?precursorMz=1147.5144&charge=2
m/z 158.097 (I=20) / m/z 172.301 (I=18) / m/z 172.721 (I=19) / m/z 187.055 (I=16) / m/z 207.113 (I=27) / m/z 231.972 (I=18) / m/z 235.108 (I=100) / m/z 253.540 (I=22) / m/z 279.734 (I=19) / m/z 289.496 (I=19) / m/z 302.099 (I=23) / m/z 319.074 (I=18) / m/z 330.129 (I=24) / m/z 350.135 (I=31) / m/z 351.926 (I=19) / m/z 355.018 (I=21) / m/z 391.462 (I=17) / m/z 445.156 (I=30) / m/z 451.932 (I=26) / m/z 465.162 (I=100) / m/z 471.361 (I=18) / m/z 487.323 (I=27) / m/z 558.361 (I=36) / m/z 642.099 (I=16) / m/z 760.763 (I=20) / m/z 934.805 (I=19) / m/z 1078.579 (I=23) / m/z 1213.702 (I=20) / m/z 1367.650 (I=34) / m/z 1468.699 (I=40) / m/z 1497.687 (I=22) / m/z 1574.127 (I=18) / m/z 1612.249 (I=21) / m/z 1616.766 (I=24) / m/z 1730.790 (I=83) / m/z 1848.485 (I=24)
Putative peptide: YADDVDFTC(+57.02)ELDEYAQLVK, probability 0.99
Mods: carbamidomethylation on C9
Calculated mass: 2293.0096 Da
Matched intensity: 56%
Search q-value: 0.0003
Neutral mass: 2293.014 Da
Fragment ions:
m/z 158.097 (I=20) <?> / m/z 172.301 (I=18) <?> / m/z 172.721 (I=19) <?> / m/z 187.055 (I=16) <?> / m/z 207.113 (I=27) <a2> / m/z 231.972 (I=18) <?> / m/z 235.108 (I=100) <b2> / m/z 253.540 (I=22) <?> / m/z 279.734 (I=19) <?> / m/z 289.496 (I=19) <?> / m/z 302.099 (I=23) <ADD internal> / m/z 319.074 (I=18) <?> / m/z 330.129 (I=24) <DDV internal> / m/z 350.135 (I=31) <b3> / m/z 351.926 (I=19) <?> / m/z 355.018 (I=21) <?> / m/z 391.462 (I=17) <?> / m/z 445.156 (I=30) <DDVD internal> / m/z 451.932 (I=26) <?> / m/z 465.162 (I=100) <b4> / m/z 471.361 (I=18) <?> / m/z 487.323 (I=27) <y4> / m/z 558.361 (I=36) <y5> / m/z 642.099 (I=16) <?> / m/z 760.763 (I=20) <?> / m/z 934.805 (I=19) <?> / m/z 1078.579 (I=23) <y9> / m/z 1213.702 (I=20) <?> / m/z 1367.650 (I=34) <y11> / m/z 1468.699 (I=40) <y12> / m/z 1497.687 (I=22) <?> / m/z 1574.127 (I=18) <?> / m/z 1612.249 (I=21) <?> / m/z 1616.766 (I=24) <?> / m/z 1730.790 (I=83) <y14> / m/z 1848.485 (I=24) <?>

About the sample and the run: Proteolytic enzyme: trypsin. The experiment used Q Exactive as its mass spectrometer.